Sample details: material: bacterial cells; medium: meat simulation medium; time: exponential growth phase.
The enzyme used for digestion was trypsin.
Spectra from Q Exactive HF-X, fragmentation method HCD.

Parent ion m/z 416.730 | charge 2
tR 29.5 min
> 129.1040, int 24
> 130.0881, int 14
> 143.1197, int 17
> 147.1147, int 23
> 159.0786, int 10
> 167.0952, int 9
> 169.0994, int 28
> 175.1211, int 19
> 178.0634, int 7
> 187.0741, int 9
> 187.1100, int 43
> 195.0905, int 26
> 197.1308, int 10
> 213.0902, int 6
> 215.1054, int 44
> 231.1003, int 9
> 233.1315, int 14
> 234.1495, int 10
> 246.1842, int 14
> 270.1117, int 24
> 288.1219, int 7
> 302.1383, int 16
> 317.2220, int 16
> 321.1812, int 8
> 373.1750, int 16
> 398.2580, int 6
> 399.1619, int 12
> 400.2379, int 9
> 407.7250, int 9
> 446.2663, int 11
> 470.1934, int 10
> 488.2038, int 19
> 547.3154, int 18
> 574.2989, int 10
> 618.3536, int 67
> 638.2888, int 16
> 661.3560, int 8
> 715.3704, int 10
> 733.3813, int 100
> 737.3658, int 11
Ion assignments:
- 147.1147: y1 +K
- 246.1842: y2 +V
- 317.2220: y3 +A
- 446.2663: y4 +E
- 547.3154: y5 +T
- 618.3536: y6 +A
- 733.3813: y7 +D
- 215.1054: b2 +VD
- 129.1040: y1-H2O
- 130.0881: y1-NH3
- 715.3704: y7-H2O
- 187.1100: a2
- 407.7250: precursor-H2O²⁺
- 159.0786: internal DA-CO
- 187.0741: internal DA
- 213.0902: internal TE-H2O
- 231.1003: internal TE
- 270.1117: internal DAT-H2O
- 288.1219: internal DAT
- 302.1383: internal ATE
- 373.1750: internal ATEA
Suggested sequence: VDATEAVK 0.99
PTMs: none
Calculated mass: 831.4338 Da
Matched intensity: 66%
Cleavages seen: 7 of 7
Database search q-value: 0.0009